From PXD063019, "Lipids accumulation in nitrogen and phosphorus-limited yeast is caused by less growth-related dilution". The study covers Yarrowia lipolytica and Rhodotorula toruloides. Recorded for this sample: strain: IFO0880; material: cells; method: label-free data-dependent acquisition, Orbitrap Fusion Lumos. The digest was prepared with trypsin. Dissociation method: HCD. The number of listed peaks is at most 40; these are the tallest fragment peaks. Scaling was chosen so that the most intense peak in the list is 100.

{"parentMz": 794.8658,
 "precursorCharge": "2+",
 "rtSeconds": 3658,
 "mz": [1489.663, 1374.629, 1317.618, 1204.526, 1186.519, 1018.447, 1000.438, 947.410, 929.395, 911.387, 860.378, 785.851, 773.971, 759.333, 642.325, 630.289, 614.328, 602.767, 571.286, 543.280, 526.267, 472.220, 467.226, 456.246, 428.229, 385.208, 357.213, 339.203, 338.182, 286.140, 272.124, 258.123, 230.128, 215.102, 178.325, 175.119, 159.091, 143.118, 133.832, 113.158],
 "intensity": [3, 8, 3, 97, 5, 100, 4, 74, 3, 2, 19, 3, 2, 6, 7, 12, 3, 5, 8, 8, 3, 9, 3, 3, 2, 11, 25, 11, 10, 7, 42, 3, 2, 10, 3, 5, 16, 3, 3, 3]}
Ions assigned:
| m/z | ion |
|---|---|
| 175.12 | y1 |
| 338.18 | y2 |
| 467.23 | y3 |
| 630.29 | y4 |
| 759.33 | y5 |
| 860.38 | y6 |
| 947.41 | y7 |
| 1018.45 | y8 |
| 1204.53 | y9 |
| 602.77 | y9 2+ |
| 1317.62 | y10 |
| 1374.63 | y11 |
| 1489.66 | y12 |
| 215.10 | b2 |
| 272.12 | b3 |
| 385.21 | b4 |
| 571.29 | b5 |
| 642.33 | b6 |
| 929.40 | y7-H2O |
| 1000.44 | y8-H2O |
| 1186.52 | y9-H2O |
| 357.21 | a4 |
| 614.33 | a6 |
| 230.13 | internal-WA-CO |
| 258.12 | internal-WA |
| 286.14 | internal-DGL |
| 428.23 | internal-GLWA |
| 472.22 | internal-DGLW |
| 159.09 | imm W |
Candidate peptides: {"VDGLWASTEYEYR": "99%"}
Molecular formula: C72H101N17O24 | Precursor mass error: -2.2 ppm | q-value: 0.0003